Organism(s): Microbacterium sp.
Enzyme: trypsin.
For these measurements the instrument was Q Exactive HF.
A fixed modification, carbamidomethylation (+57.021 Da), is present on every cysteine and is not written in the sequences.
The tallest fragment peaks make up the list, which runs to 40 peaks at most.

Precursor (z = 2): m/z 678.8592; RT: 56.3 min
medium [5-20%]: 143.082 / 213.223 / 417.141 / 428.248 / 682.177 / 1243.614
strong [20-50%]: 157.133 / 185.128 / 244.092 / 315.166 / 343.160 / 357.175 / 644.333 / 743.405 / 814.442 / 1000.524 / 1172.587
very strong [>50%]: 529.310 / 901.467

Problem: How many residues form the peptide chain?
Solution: 14 residues long.

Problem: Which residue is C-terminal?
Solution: R, that is, arginine.

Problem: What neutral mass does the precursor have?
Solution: It is 1355.704 Da, since (m/z − 1.00728) × 2 gives that value.

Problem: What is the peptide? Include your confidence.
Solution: IAGDVSAVDSPIGR (very high)

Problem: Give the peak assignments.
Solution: 157.133 a2+ | 185.128 b2+ | 244.092 internal-AGD | 343.160 internal-AGDV | 357.175 b4+ | 529.310 y5+ | 644.333 y6+ | 743.405 y7+ | 814.442 y8+ | 901.467 y9+ | 1000.524 y10+ | 1172.587 y12+ | 1243.614 y13+

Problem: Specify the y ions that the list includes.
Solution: y5, y6, y7, y8, y9, y10, y12 and y13.

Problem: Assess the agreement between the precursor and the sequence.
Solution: The calculated value is m/z 678.8595, and the resulting error is -0.5 ppm.